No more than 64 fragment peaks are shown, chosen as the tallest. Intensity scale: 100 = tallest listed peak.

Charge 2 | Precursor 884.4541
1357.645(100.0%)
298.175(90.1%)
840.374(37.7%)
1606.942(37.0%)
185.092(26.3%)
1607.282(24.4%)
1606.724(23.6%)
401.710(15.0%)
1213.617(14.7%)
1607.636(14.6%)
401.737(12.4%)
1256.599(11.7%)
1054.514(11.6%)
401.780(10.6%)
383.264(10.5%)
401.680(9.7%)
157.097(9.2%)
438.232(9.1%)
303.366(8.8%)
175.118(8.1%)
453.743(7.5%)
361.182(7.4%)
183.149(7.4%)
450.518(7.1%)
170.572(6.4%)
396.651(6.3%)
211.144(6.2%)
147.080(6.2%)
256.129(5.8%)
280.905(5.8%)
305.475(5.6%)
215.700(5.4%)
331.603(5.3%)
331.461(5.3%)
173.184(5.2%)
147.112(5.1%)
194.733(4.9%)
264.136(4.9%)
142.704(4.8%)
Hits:
1) SPLITTTTITTTC[Carbamidomethyl]TEK | 90%
Modified residues: carbamidomethylation on C13
Molecular formula: C74H130N18O29S
Calculated mass: 1766.8972 Da
Matched intensity: 51%
Bonds covered: 7 of 15
Measured neutral mass: 1766.894 Da
Residues the ladder does not order: S1-P2, T8-I9, T10-E15
What each peak is: y12 at 1357.65, b3 at 298.18, y7 at 840.37, b2 at 185.09, y11 at 1256.60, y9 at 1054.51, a2 at 157.10, PL-CO internal at 183.15, PL internal at 211.14, y1 at 147.11

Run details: In terms of species, the sample is from Schistosoma mansoni. Proteolysis was carried out with trypsin. MS used: Q Exactive HF.